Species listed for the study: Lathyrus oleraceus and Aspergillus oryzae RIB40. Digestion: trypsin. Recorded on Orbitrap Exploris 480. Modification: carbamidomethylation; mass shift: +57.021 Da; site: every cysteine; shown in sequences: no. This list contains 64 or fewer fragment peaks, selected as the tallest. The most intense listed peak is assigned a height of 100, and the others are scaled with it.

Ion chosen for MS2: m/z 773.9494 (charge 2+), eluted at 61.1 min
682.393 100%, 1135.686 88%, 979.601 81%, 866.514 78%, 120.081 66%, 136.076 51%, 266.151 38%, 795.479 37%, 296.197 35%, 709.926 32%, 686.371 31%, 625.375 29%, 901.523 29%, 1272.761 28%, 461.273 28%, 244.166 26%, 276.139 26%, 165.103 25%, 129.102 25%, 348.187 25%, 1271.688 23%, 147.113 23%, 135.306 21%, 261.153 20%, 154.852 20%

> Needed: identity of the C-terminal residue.
K, lysine.

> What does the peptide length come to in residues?
The peptide has 17 residues.

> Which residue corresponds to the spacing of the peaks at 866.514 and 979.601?
The difference is 113.087, which corresponds to leucine or isoleucine (L/I), residue mass 113.084.

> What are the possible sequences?
GAPSVGVLAIGPVANPK, high, 99%

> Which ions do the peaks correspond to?
129.102 -> y1-H2O, 147.113 -> y1, 244.166 -> y2, 625.375 -> y6, 682.393 -> y7, 709.926 -> y15(2+), 795.479 -> y8, 866.514 -> y9, 979.601 -> y10, 1135.686 -> y12